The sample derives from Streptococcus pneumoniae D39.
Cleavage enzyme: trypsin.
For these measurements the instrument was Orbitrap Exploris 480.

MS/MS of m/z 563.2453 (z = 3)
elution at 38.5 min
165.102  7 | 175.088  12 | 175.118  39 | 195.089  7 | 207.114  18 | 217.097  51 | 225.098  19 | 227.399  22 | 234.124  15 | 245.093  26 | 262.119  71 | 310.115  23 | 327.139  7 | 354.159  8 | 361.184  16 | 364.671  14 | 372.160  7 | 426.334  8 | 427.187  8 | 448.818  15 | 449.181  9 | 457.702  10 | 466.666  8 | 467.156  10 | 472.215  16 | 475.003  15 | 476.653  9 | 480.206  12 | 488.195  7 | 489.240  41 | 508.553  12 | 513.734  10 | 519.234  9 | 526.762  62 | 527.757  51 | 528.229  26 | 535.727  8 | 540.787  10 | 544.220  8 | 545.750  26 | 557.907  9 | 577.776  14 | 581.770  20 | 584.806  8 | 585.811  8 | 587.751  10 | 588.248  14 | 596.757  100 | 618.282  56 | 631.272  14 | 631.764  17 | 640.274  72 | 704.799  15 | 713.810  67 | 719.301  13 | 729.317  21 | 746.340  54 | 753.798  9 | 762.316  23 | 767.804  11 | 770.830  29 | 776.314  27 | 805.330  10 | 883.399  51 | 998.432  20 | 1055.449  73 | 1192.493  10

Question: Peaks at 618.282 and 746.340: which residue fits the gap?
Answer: Here the gap is 128.058, a match for glutamine (Q) with its residue mass of 128.059.

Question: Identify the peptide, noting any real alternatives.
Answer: FNFSHGDHQEQGER (firm)

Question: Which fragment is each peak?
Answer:
175.118 y1
195.089 internal-HG
225.098 internal-SH
234.124 a2
245.093 b2-NH3
262.119 b2
310.115 internal-HGD
361.184 y3
364.671 y6-H2O 2+
427.187 y11 3+
472.215 y4-NH3
489.240 y4
528.229 y9 2+
535.727 b9 2+
587.751 y10-H2O 2+
588.248 y10-NH3 2+
596.757 y10 2+
618.282 y5
631.272 y11-H2O 2+
631.764 y11-NH3 2+
640.274 y11 2+
704.799 y12-H2O 2+
713.810 y12 2+
729.317 y6-NH3
746.340 y6
762.316 y13-NH3 2+
770.830 y13 2+
805.330 b7
883.399 y7
998.432 y8
1055.449 y9
1192.493 y10